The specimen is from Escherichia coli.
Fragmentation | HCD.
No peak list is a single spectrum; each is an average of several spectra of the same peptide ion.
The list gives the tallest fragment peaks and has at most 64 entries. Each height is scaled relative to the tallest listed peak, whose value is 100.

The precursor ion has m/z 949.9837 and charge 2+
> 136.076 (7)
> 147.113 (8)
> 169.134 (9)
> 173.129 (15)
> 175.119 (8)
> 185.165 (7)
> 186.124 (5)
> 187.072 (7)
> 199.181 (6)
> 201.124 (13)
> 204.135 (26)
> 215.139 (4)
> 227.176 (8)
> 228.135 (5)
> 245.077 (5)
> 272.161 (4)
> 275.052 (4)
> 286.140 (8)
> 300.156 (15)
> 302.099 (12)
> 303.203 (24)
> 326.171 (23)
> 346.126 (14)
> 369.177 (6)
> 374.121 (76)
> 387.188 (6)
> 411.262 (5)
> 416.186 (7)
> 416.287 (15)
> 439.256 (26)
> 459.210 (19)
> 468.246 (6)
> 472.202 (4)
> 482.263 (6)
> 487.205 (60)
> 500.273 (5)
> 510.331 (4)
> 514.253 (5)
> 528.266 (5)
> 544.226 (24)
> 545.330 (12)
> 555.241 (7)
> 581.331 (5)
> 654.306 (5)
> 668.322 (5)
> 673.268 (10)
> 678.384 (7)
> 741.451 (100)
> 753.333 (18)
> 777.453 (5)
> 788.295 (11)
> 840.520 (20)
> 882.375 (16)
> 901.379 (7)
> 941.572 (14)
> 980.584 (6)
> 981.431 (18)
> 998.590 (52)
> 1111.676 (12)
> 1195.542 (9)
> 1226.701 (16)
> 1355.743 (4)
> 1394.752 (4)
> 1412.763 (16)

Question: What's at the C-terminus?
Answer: Lysine, written K.

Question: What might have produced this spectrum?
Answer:
* C(pyrocam)MVIGEDLGTVPVEIVGK: 0.99

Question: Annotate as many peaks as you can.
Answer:
147.113  y1
173.129  TV-CO internal
186.124  y2-H2O
187.072  GE internal
201.124  TV internal
204.135  y2
245.077  ED internal
272.161  LGT internal
275.052  b2
286.140  DLG internal
300.156  IGE internal
302.099  GED internal
303.203  y3
326.171  PVE internal
346.126  a3
374.121  b3
387.188  DLGT internal
416.287  y4
439.256  PVEI internal
459.210  a4
487.205  b4
544.226  b5
545.330  y5
673.268  b6
741.451  y7
788.295  b7
840.520  y8
901.379  b8
941.572  y9
980.584  y10-H2O
998.590  y10
1111.676  y11
1226.701  y12
1355.743  y13
1394.752  y14-H2O
1412.763  y14

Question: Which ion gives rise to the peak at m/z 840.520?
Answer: The signal at m/z 840.520 corresponds to y8, namely the last 8 residues (VPVEIVGK), charge 1+.